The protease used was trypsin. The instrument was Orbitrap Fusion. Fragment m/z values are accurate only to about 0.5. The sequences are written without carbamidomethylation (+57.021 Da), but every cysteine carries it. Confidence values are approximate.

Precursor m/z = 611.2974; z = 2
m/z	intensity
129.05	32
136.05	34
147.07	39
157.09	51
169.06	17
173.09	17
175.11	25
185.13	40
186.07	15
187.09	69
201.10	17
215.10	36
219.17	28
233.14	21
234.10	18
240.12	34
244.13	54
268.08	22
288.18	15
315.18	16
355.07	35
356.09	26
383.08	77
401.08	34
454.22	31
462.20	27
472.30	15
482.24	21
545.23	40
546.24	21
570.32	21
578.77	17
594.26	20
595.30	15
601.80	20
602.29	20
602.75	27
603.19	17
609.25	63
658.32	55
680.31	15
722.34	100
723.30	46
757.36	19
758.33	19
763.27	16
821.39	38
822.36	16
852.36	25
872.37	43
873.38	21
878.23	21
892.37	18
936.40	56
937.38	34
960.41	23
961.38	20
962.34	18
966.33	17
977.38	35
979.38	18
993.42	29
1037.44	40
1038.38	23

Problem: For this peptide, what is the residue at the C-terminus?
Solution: Residue: lysine (K).

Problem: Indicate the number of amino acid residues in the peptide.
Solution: Peptide length = 11 residues.

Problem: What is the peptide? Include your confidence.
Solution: EGVDVIM[+15.9949]M[+15.9949]APK
Posterior probability: 99%

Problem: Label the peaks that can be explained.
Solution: 147.07: y1 +K; 244.13: y2 +P; 315.18: y3 +A; 462.20: y4 +M[+15.9949]; 609.25: y5 +M[+15.9949]; 722.34: y6 +I; 821.39: y7 +V; 936.40: y8 +D; 187.09: b2 +EG; 401.08: b4 +VD; 129.05: y1-H2O; 169.06: b2-H2O; 268.08: b3-H2O; 383.08: b4-H2O; 482.24: b5-H2O; 960.41: b9-H2O; 602.29: p-H2O++; 723.30: y6 iso1; 822.36: y7 iso1; 937.38: y8 iso1

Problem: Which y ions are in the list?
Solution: y1, y2, y3, y4, y5, y6, y7 and y8.